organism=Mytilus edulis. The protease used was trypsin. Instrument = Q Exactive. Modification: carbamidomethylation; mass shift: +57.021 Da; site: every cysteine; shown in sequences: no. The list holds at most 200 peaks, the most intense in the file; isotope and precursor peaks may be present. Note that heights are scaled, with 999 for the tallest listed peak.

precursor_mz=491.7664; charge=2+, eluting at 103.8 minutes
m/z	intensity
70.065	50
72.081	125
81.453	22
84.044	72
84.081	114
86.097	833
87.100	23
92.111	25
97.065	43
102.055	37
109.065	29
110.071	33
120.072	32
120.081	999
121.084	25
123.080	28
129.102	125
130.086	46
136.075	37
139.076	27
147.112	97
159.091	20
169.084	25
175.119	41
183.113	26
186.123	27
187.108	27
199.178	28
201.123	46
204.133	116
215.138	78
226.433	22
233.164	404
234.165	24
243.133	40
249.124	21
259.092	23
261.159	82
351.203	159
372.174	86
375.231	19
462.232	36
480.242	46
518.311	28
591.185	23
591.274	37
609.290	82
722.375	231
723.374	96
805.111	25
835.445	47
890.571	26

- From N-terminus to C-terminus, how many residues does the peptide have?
  Number of residues: 8.

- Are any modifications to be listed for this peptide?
  Negative.

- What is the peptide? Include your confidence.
  - FLLEEFGK, 99%

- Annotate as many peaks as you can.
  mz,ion
120.081,imm F
86.097,imm L/I
233.164,a2
722.375,y6
351.203,y3
129.102,y1-H2O
204.133,y2
84.081,imm K-NH3
147.112,y1
723.374,y6 M+1
372.174,internal LEE
261.159,b2
609.290,y5
215.138,internal LE-CO
84.044,imm E-H2O
835.445,y7
480.242,y4
130.086,y1-NH3
243.133,internal LE
102.055,imm E
591.274,y5-H2O
462.232,y4-H2O
186.123,y2-H2O
187.108,y2-NH3
121.084,imm F M+1
234.165,a2 M+1
87.100,imm L/I M+1
259.092,internal EE

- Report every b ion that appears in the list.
  b2.

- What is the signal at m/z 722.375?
  At m/z 722.375: y6, corresponding to the last 6 residues (LEEFGK), charge 1+.

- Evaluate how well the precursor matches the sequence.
  The calculated value is m/z 491.7658, and the resulting error is +1.1 ppm.

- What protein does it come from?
  DNAJC16 (MEDL_51191, A0A8S3U5I2), residues 611 to 618 (shared; other genes: 1).